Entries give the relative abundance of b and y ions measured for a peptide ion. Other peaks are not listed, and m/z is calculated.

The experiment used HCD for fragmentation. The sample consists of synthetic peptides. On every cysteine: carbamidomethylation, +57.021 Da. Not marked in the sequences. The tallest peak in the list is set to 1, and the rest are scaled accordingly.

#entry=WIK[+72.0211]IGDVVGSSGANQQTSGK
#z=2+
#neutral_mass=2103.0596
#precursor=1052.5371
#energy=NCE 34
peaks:
  peak_mz 147.11; int 0.11; ion y1
  peak_mz 204.13; int 0.07; ion y2
  peak_mz 291.17; int 0.11; ion y3
  peak_mz 300.17; int 0.15; ion b2
  peak_mz 392.21; int 0.19; ion y4
  peak_mz 500.29; int 1.00; ion b3
  peak_mz 520.27; int 0.14; ion y5
  peak_mz 613.37; int 0.06; ion b4
  peak_mz 648.33; int 0.07; ion y6
  peak_mz 762.37; int 0.18; ion y7
  peak_mz 833.41; int 0.07; ion y8
  peak_mz 890.43; int 0.18; ion y9
  peak_mz 977.46; int 0.17; ion y10
  peak_mz 1064.50; int 0.19; ion y11
  peak_mz 1121.52; int 0.78; ion y12
  peak_mz 1220.59; int 0.44; ion y13
  peak_mz 1319.66; int 0.19; ion y14
  peak_mz 1434.68; int 0.09; ion y15
  peak_mz 1491.70; int 0.40; ion y16
  peak_mz 1604.79; int 0.18; ion y17
$$$$

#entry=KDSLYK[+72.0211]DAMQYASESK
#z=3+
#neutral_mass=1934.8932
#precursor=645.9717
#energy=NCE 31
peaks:
  peak_mz 147.11; int 0.22; ion y1
  peak_mz 234.14; int 0.14; ion y2
  peak_mz 244.13; int 0.05; ion b2
  peak_mz 331.16; int 0.04; ion b3
  peak_mz 363.19; int 0.10; ion y3
  peak_mz 406.69; int 0.04; ion y7²⁺
  peak_mz 444.25; int 0.02; ion b4
  peak_mz 450.22; int 0.23; ion y4
  peak_mz 461.73; int 0.05; ion b7²⁺
  peak_mz 497.25; int 0.03; ion b8²⁺
  peak_mz 521.26; int 0.22; ion y5
  peak_mz 607.31; int 1.00; ion b5
  peak_mz 684.32; int 0.48; ion y6
  peak_mz 803.38; int 0.05; ion y13²⁺
  peak_mz 807.42; int 0.06; ion b6
  peak_mz 812.38; int 0.19; ion y7
  peak_mz 922.45; int 0.09; ion b7
  peak_mz 943.42; int 0.10; ion y8
  peak_mz 993.49; int 0.33; ion b8
  peak_mz 1014.46; int 0.01; ion y9
  peak_mz 1124.53; int 0.05; ion b9
  peak_mz 1129.48; int 0.03; ion y10
  peak_mz 1252.59; int 0.04; ion b10
$$$$

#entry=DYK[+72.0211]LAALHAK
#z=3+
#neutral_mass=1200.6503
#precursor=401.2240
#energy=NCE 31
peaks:
  peak_mz 147.11; int 1.00; ion y1
  peak_mz 178.11; int 0.03; ion y3²⁺
  peak_mz 218.15; int 0.12; ion y2
  peak_mz 234.65; int 0.03; ion y4²⁺
  peak_mz 240.11; int 0.04; ion b3²⁺
  peak_mz 270.17; int 0.17; ion y5²⁺
  peak_mz 279.10; int 0.07; ion b2
  peak_mz 305.69; int 0.10; ion y6²⁺
  peak_mz 355.21; int 0.24; ion y3
  peak_mz 362.23; int 0.04; ion y7²⁺
  peak_mz 462.29; int 0.17; ion y8²⁺
  peak_mz 468.29; int 0.10; ion y4
  peak_mz 479.21; int 0.19; ion b3
  peak_mz 539.33; int 0.24; ion y5
  peak_mz 592.30; int 0.06; ion b4
  peak_mz 610.37; int 0.40; ion y6
  peak_mz 663.33; int 0.03; ion b5
  peak_mz 723.45; int 0.12; ion y7
$$$$

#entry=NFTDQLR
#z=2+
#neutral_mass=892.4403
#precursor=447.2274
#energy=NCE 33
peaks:
  peak_mz 175.12; int 1.00; ion y1
  peak_mz 262.12; int 0.05; ion b2
  peak_mz 266.15; int 0.03; ion y4²⁺
  peak_mz 288.20; int 0.08; ion y2
  peak_mz 416.26; int 0.42; ion y3
  peak_mz 531.29; int 0.42; ion y4
  peak_mz 632.34; int 0.89; ion y5
  peak_mz 779.40; int 0.07; ion y6
$$$$

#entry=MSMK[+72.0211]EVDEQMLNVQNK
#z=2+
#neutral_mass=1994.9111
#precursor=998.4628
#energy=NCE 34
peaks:
  peak_mz 147.11; int 0.22; ion y1
  peak_mz 219.08; int 0.32; ion b2
  peak_mz 261.16; int 0.63; ion y2
  peak_mz 350.12; int 0.12; ion b3
  peak_mz 389.21; int 0.61; ion y3
  peak_mz 488.28; int 0.59; ion y4
  peak_mz 550.24; int 0.27; ion b4
  peak_mz 602.33; int 1.00; ion y5
  peak_mz 659.33; int 0.08; ion y11²⁺
  peak_mz 679.28; int 0.25; ion b5
  peak_mz 715.41; int 0.44; ion y6
  peak_mz 804.36; int 0.08; ion b13²⁺
  peak_mz 846.45; int 0.51; ion y7
  peak_mz 893.37; int 0.11; ion b7
  peak_mz 974.51; int 0.18; ion y8
  peak_mz 1103.55; int 0.43; ion y9
  peak_mz 1218.58; int 0.89; ion y10
  peak_mz 1317.65; int 0.65; ion y11
  peak_mz 1446.69; int 0.66; ion y12
  peak_mz 1646.81; int 0.14; ion y13
$$$$

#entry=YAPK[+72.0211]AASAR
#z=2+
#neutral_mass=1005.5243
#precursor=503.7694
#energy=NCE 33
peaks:
  peak_mz 175.12; int 0.05; ion y1
  peak_mz 235.11; int 0.09; ion b2
  peak_mz 246.16; int 0.01; ion y2
  peak_mz 333.19; int 0.02; ion y3
  peak_mz 338.19; int 0.02; ion y6²⁺
  peak_mz 386.72; int 1.00; ion y7²⁺
  peak_mz 404.23; int 0.07; ion y4
  peak_mz 422.24; int 0.04; ion y8²⁺
  peak_mz 475.26; int 0.33; ion y5
  peak_mz 532.28; int 0.01; ion b4
  peak_mz 675.38; int 0.21; ion y6
  peak_mz 761.38; int 0.01; ion b7
  peak_mz 772.43; int 0.70; ion y7
  peak_mz 843.47; int 0.02; ion y8
$$$$

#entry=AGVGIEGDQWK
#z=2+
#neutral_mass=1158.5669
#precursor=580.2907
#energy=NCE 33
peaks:
  peak_mz 129.07; int 0.76; ion b2
  peak_mz 147.11; int 1.00; ion y1
  peak_mz 228.13; int 0.37; ion b3
  peak_mz 285.16; int 0.85; ion b4
  peak_mz 333.19; int 0.22; ion y2
  peak_mz 461.25; int 0.13; ion y3
  peak_mz 633.30; int 0.36; ion y5
  peak_mz 762.34; int 0.58; ion y6
  peak_mz 875.43; int 0.19; ion y7
  peak_mz 932.45; int 0.77; ion y8
$$$$

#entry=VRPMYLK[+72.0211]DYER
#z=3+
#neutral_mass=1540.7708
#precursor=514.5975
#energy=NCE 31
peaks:
  peak_mz 175.12; int 0.37; ion y1
  peak_mz 242.64; int 0.01; ion b4²⁺
  peak_mz 256.18; int 0.14; ion b2
  peak_mz 291.63; int 0.01; ion y4²⁺
  peak_mz 304.16; int 0.12; ion y2
  peak_mz 324.17; int 0.11; ion b5²⁺
  peak_mz 353.23; int 0.01; ion b3
  peak_mz 380.71; int 0.03; ion b6²⁺
  peak_mz 391.69; int 0.16; ion y5²⁺
  peak_mz 448.23; int 0.04; ion y6²⁺
  peak_mz 467.22; int 0.49; ion y3
  peak_mz 480.77; int 0.05; ion b7²⁺
  peak_mz 484.27; int 0.33; ion b4
  peak_mz 529.76; int 0.02; ion y7²⁺
  peak_mz 538.28; int 0.01; ion b8²⁺
  peak_mz 582.25; int 1.00; ion y4
  peak_mz 595.28; int 0.01; ion y8²⁺
  peak_mz 643.81; int 0.01; ion y9²⁺
  peak_mz 647.33; int 0.61; ion b5
  peak_mz 721.86; int 0.02; ion y10²⁺
  peak_mz 760.42; int 0.24; ion b6
  peak_mz 782.37; int 0.64; ion y5
  peak_mz 895.45; int 0.13; ion y6
  peak_mz 960.53; int 0.03; ion b7
  peak_mz 1058.52; int 0.02; ion y7
  peak_mz 1075.56; int 0.02; ion b8
  peak_mz 1189.56; int 0.01; ion y8
$$$$

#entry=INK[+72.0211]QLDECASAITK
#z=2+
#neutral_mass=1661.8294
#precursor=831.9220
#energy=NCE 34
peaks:
  peak_mz 147.11; int 0.54; ion y1
  peak_mz 228.13; int 0.29; ion b2
  peak_mz 248.16; int 0.54; ion y2
  peak_mz 361.24; int 0.26; ion y3
  peak_mz 428.25; int 1.00; ion b3
  peak_mz 432.28; int 0.22; ion y4
  peak_mz 519.31; int 0.31; ion y5
  peak_mz 556.31; int 0.19; ion b4
  peak_mz 590.35; int 0.25; ion y6
  peak_mz 669.39; int 0.07; ion b5
  peak_mz 879.42; int 0.17; ion y8
$$$$